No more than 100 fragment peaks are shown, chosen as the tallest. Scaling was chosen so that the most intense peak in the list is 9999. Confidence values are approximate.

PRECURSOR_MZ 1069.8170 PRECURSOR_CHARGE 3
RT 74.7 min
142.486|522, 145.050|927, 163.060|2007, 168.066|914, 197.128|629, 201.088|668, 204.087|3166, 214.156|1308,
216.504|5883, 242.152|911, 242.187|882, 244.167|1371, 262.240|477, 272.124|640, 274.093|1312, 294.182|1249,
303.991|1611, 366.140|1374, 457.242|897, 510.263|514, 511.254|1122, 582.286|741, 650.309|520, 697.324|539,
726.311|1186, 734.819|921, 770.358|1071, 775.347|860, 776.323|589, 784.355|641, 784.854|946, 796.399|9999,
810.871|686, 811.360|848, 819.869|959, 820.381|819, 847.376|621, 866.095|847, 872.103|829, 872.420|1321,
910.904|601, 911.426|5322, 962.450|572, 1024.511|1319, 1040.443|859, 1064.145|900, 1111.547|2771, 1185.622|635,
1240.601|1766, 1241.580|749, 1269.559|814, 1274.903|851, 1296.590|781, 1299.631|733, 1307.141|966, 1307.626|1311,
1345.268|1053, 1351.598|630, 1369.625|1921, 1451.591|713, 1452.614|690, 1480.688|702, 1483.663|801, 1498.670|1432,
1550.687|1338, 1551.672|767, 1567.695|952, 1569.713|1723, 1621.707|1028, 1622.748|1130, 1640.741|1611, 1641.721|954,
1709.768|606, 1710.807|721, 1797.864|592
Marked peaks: y2 294.182; y6 796.399; y7 911.426; y8 1024.511; y9 1111.547; y10 1240.601; y11 1369.625; y12 1498.670; y13 1569.713; y14 1640.741; y23++ 1269.559; y28++ 1483.663; b2 242.152; b4 457.242; b9 872.420; b13 1296.590; b15++ 734.819; b16 1567.695; b16++ 784.355; b17++ 819.869; b18 1709.768; y11-H2O 1351.598; y12-H2O 1480.688; y13-H2O 1551.672; y14-H2O 1622.748; b5-H2O 510.263; b5-NH3 511.254; b6-NH3 582.286; b15-NH3 1451.591; b15-NH3++ 726.311; b16-NH3 1550.687; b16-H2O++ 775.347; b17-NH3 1621.707; b17-H2O++ 810.871; b17-NH3++ 811.360; b19-H2O++ 910.904; b21-NH3++ 1040.443; a2 214.156; prec-NH3+++ 1064.145; internal AE 201.088; internal DGV 272.124; b16++ M+1 784.854
Best candidate: QLSQAAASN(deam)HSAEDGVAAEEESLDPNQYFK 0.90
Formula: C135H203N37O54

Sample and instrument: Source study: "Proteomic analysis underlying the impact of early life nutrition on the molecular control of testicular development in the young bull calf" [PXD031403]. The sample comes from Bos taurus. Sample conditions: material: testes parenchyma. The proteins underwent trypsin digestion. The peptide ions were fragmented by HCD; the mass spectrometer was Q Exactive.